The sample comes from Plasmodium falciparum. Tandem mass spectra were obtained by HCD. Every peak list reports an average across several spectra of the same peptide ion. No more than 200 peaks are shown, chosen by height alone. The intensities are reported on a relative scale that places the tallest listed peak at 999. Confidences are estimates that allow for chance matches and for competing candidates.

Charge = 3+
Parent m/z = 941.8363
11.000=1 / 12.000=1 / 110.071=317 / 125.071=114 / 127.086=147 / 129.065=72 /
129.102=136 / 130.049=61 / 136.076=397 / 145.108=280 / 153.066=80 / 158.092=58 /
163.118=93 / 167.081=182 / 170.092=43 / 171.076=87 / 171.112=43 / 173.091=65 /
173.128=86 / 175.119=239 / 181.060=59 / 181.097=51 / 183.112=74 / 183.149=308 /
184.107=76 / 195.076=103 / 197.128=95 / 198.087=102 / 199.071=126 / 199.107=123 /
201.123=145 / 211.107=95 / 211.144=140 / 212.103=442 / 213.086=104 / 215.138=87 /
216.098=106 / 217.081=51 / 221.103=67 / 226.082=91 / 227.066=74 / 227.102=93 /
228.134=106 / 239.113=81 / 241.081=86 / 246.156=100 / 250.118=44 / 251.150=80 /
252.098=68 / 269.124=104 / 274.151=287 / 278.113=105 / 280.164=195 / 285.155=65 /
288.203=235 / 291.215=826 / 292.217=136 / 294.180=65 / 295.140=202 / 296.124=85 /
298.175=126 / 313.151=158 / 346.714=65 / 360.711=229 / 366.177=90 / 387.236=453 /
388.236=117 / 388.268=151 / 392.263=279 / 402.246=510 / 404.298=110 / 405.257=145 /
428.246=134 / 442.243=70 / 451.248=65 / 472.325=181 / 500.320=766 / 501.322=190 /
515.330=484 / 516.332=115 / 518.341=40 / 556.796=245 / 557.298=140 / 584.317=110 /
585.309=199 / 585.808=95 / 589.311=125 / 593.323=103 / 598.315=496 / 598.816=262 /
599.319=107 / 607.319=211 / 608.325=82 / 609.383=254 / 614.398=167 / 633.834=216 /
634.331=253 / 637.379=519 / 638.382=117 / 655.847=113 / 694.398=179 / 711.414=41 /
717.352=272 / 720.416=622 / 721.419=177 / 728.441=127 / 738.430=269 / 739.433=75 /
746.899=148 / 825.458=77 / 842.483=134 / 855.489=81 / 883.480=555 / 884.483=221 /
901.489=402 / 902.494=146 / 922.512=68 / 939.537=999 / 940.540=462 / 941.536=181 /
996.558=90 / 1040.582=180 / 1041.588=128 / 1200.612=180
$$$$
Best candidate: [+144.1021]-EIIHTYPNTPISIC[+57.0215]TPNNVIGGLR (confidence 0.99)
PTMs: an iTRAQ 4-plex tag on the N-terminus and carbamidomethylation on C14; Molecular formula: C122[13C]3H203N34[15N]O37S; Intensity explained: 71%; Bonds covered: 19 of 23; Order taken from the database: P7-N8, I11-I13
Matched peaks: 175.119 (y1) | 288.203 (y2) | 402.246 (y4) | 515.330 (y5) | 614.398 (y6) | 728.441 (y7) | 842.483 (y8) | 939.537 (y9) | 1040.582 (y10) | 1200.612 (y11) | 274.151 (b1) | 387.236 (b2) | 500.320 (b3) | 637.379 (b4) | 738.430 (b5) | 901.489 (b6) | 451.248 (b6++) | 556.796 (b8++) | 607.319 (b9++) | 655.847 (b10++) | 158.092 (y1-NH3) | 711.414 (y7-NH3) | 825.458 (y8-NH3) | 922.512 (y9-NH3) | 720.416 (b5-H2O) | 360.711 (b5-H2O++) | 883.480 (b6-H2O) | 442.243 (b6-H2O++) | 598.315 (b9-H2O++) | 746.899 (b12-H2O++) | 246.156 (a1) | 472.325 (a3) | 609.383 (a4) | 171.112 (internal IG) | 173.128 (internal IS-CO) | 181.097 (internal TP-H2O) | 183.112 (internal IS-H2O) | 183.149 (internal PI-CO) | 184.107 (internal PN-CO) | 198.087 (internal NT-H2O) | 199.107 (internal TP) | 201.123 (internal IS) | 211.144 (internal PI) | 212.103 (internal PN) | 216.098 (internal NT) | 221.103 (internal HT-H2O) | 228.134 (internal IGG) | 239.113 (internal HT) | 251.150 (internal IH) | 280.164 (internal PIS-H2O) | 295.140 (internal PNT-H2O) | 298.175 (internal PIS) | 313.151 (internal PNT) | 110.071 (immonium H) | 136.076 (immonium Y) | 145.108 (intact tag) | 388.236 (b2 M+1) | 501.322 (b3 M+1) | 516.332 (y5 M+1) | 557.298 (b8++ M+1) | 598.816 (b9-H2O++ M+1) | 599.319 (b9-H2O++ M+2) | 638.382 (b4 M+1) | 721.419 (b5-H2O M+1) | 739.433 (b5 M+1) | 884.483 (b6-H2O M+1) | 902.494 (b6 M+1) | 940.540 (y9 M+1) | 941.536 (y9 M+2) | 1041.588 (y10 M+1)